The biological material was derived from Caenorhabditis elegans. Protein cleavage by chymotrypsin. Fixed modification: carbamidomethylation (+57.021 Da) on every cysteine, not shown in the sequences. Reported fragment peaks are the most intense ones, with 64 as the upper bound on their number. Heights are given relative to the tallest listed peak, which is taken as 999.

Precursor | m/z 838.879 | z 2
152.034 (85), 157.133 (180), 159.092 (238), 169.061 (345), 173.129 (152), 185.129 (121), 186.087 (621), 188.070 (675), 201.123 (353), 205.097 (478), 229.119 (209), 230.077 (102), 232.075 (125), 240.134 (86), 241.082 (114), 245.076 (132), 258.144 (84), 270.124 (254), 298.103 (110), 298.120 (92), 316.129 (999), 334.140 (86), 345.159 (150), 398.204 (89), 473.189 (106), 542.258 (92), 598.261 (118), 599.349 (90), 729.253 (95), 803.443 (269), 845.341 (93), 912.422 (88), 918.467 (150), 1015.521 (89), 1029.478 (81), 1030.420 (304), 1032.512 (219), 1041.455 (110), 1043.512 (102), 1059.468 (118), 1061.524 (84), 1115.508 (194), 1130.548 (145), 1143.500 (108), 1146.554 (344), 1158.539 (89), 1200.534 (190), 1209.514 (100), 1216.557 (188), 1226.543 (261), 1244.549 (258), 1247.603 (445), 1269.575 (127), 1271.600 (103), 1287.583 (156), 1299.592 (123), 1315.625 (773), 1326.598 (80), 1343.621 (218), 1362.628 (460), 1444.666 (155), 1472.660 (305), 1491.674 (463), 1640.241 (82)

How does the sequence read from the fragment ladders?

With m/z 838.879 and charge 2+, the precursor has a neutral mass of 1675.743 Da.

y ions, from the C-terminus, starting at water plus a proton (19.018):
y1 205.097: +186.079 = W
y2 334.140: +129.043 = E
y ion 803.443: +469.303 = a gap that this step does not resolve
y ion 918.467: +115.024 = D
y ion 1032.512: +114.045 = N
y ion 1146.554: +114.042 = N
y ion 1247.603: +101.049 = T
y ion 1362.628: +115.025 = D
y ion 1491.674: +129.046 = E
Remainder from the last y ion to MH+: 185.08 = tentatively A + N, or G + Q, order unknown

b series | from N-terminus | start H+ (1.007):
b2 186.087: +185.080 = tentatively A + N, or G + Q, order unknown
b ion 1030.420: +844.333 = a gap that this step does not resolve
b ion 1143.500: +113.080 = L/I
b ion 1244.549: +101.049 = T
b ion 1343.621: +99.072 = V
b ion 1472.660: +129.039 = E
What remains between the final b ion and the whole peptide (MH+, less water)? 186.08 = W

b 1030.420 plus y 803.443 differs from the neutral mass plus two protons by 156.11 = R

Sequence with mass gaps: {185.080}EDTNNDRLTVEW. L stands for leucine or isoleucine, which have the same mass.

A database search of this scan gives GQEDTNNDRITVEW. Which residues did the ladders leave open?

The gap of 185.080 is GQ, calculated 185.080.
The peptide's calculated mass is 1675.744 Da.

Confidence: very strong
Ion assignments: imm. W (159.092), b2-NH3 (169.061), int. TV-CO (173.129), b2 (186.087), int. TV (201.123), y1 (205.097), int. VE (229.119), int. ND (230.077), int. ED (245.076), b3-NH3 (298.103), y2-H2O (316.129), y2 (334.140), y6 (803.443), y7 (918.467), b9 (1030.420), y8 (1032.512), a10 (1115.508), b10 (1143.500), y9 (1146.554), a11 (1216.557), b11-H2O (1226.543), b11 (1244.549), y10 (1247.603), a12 (1315.625), b12-NH3 (1326.598), b12 (1343.621), y11 (1362.628), a13 (1444.666), b13 (1472.660), y12 (1491.674)